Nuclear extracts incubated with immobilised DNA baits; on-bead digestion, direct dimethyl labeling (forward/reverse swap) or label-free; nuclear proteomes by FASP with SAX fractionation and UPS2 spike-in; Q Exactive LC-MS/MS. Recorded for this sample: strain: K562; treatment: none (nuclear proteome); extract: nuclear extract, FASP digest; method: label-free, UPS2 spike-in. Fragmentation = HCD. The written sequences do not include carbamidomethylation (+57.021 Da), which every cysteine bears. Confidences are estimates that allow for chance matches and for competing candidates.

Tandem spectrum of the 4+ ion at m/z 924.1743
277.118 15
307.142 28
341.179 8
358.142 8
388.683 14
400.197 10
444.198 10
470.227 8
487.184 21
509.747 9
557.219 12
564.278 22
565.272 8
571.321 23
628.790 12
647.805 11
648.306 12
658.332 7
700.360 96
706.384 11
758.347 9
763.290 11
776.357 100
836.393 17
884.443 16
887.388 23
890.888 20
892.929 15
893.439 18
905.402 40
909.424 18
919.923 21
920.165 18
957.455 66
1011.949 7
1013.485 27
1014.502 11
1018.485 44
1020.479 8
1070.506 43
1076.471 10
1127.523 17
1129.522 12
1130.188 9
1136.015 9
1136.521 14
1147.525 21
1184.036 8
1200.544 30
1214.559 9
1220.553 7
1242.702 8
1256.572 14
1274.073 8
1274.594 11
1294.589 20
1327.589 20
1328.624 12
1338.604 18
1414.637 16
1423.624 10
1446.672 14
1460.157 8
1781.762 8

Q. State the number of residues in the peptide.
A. 31 residues long.

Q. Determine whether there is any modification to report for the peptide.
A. No, there is none to report.

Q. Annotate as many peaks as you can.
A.
int. EF	277.118
y(2)	307.142
int. PDK	341.179
int. PEM	358.142
y(6)++	388.683
y(7)-H2O++	444.198
int. EPEM	487.184
y(8)++	509.747
int. PSENE	557.219
y(4)	564.278
b(5)	571.321
b(11)++	628.790
y(10)++	647.805
y(10)++ isotope	648.306
b(6)	700.360
y(6)-H2O	758.347
int. PEMEFE	763.290
y(6)	776.357
b(15)++	836.393
b(8)	884.443
y(7)-H2O	887.388
y(14)++	890.888
b(16)++	892.929
y(7)	905.402
parent-NH3++++	919.923
parent-NH3++++ isotope	920.165
b(17)++	957.455
y(16)++	1011.949
b(9)	1013.485
y(8)	1018.485
b(19)++	1070.506
y(17)++	1076.471
b(10)	1127.523
y(9)-H2O	1129.522
b(20)++	1136.015
b(20)++ isotope	1136.521
y(9)	1147.525
y(19)++	1184.036
b(21)++	1200.544
b(11)	1256.572
b(22)++	1274.073
y(10)	1294.589
b(23)++	1338.604
b(13)	1414.637
y(11)	1423.624

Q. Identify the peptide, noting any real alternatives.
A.
1) RVESVEPSENEASKELEPEMEFEIEPDKECK: confident

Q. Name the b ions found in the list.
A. b5, b6, b8, b9, b10, b11, b13, b15, b16, b17, b19, b20, b21, b22 and b23.

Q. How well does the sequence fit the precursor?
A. The error is -0.8 ppm relative to the theoretical m/z of 924.1750.

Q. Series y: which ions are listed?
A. y2, y4, y6, y7, y8, y9, y10, y11, y14, y16, y17 and y19.